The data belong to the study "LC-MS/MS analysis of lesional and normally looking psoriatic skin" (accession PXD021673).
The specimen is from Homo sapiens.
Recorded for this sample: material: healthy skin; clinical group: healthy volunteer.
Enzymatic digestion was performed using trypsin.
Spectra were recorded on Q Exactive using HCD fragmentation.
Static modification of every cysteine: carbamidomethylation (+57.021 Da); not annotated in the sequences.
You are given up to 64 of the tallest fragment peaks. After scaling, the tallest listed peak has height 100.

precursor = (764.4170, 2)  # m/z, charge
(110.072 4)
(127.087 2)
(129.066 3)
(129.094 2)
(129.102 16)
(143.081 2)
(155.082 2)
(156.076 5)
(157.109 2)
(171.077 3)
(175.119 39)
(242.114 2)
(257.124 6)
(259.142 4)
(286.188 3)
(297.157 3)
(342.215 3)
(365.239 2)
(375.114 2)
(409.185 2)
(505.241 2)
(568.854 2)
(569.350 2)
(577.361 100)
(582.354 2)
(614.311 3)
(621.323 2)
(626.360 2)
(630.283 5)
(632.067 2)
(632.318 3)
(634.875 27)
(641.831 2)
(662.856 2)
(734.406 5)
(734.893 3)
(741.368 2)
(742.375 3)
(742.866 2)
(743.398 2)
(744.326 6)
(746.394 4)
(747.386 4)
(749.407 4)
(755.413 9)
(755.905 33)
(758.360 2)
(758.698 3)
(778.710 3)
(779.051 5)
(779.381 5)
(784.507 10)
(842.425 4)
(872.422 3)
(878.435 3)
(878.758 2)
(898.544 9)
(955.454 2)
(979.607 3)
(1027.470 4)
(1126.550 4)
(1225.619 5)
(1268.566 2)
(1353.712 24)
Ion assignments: y1-H2O (157.109), y1 (175.119), y2-NH3 (286.188), b4 (375.114), b10-H2O++ (505.241), y10-NH3++ (568.854), y10-NH3++ 13C (569.350), y10++ (577.361), y11-NH3++ (626.360), b6 (630.283), y11++ (634.875), b7 (744.326), prec-H2O++ (755.413), prec-NH3++ (755.905), y7 (784.507), y8 (898.544), b10 (1027.470), b11 (1126.550), b12 (1225.619), b13 (1353.712)
Top hit: SGDDVRNPSVVVKR
Assignment confidence: 99%
Calculated monoisotopic mass: 1526.8165 Da
Precursor error: +1.9 ppm
Cleavages seen: 8 of 13
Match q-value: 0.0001
Protein match: Collagen alpha-3(VI) chain (COL6A3, P12111)
Species: Homo sapiens